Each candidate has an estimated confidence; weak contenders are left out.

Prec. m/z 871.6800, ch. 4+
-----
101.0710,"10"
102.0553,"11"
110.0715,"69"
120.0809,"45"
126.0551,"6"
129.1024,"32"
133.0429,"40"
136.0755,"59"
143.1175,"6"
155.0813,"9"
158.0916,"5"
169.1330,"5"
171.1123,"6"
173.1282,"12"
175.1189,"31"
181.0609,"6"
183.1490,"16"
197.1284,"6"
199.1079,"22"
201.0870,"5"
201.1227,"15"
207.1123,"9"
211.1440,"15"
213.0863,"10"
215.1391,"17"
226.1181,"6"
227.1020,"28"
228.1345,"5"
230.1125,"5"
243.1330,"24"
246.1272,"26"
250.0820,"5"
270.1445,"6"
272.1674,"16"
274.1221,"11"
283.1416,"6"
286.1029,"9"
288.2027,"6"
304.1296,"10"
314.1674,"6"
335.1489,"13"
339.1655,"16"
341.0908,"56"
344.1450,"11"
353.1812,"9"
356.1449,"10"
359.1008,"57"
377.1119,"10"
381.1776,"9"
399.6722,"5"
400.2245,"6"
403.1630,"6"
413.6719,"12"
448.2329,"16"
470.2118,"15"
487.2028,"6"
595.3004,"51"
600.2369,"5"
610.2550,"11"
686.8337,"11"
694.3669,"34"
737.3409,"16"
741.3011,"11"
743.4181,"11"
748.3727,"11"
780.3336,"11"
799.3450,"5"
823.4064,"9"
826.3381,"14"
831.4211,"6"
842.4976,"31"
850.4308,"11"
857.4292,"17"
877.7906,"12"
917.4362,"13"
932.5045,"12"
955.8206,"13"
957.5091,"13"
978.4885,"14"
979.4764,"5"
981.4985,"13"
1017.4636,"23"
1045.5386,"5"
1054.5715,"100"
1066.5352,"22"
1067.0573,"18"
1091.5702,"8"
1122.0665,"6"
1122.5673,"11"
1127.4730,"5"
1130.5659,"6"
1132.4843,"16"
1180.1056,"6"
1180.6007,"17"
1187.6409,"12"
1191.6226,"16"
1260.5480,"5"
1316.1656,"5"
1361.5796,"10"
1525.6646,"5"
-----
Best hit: ESC[+57.0215]LEAYTGIVQGLKGDQENVHPDVMLVQPR isolated at M+1
Conf.: 0.70
Runners-up: ESC[+57.0215]LEAYTGIVQ[+0.9840]GLKGDQENVHPDVMLVQPR (0.15)
Either deamidation, or the instrument picked a heavier isotope.
From protein: Importin subunit beta-1 (KPNB1, Q14974); Residues: 763-793; Precursor neutral mass: 3482.691 Da (M+1 peak)
Peak labels (top candidate):
mz,ion
101.0710,imm. Q
102.0553,a1
110.0715,imm. H
133.0429,imm. C(cam)
136.0755,imm. Y
158.0916,y1-NH3
175.1189,y1
272.1674,y2
314.1674,internal LEA
359.1008,b3-H2O
377.1119,b3
400.2245,y3
403.1630,internal C[+57.0215]LE
694.3669,y12-NH3 2+
743.4181,y6
831.4211,y14 2+
842.4976,y7
917.4362,y16 2+
957.5091,y8
981.4985,y17 2+
1054.5715,y9
1066.5352,y19 2+
1122.0665,y20-NH3 2+
1122.5673,y20-NH3 2+ iso1
1130.5659,y20 2+
1180.1056,y21 2+
1180.6007,y21 2+ iso1
1191.6226,y10

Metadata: The material is from Homo sapiens. Cells fractionated into secreted, cytoplasmic and nuclear fractions; nuclear proteins digested; data-dependent bottom-up LC-MS/MS on Q Exactive Orbitrap; MaxQuant label-free quantification. Recorded for this sample: material: primary fibroblasts; treatment: untreated control; extract: nuclear protein fraction; method: LC-MS/MS Q Exactive, data-dependent, label-free. The enzyme used for digestion was trypsin. Fragmentation | HCD.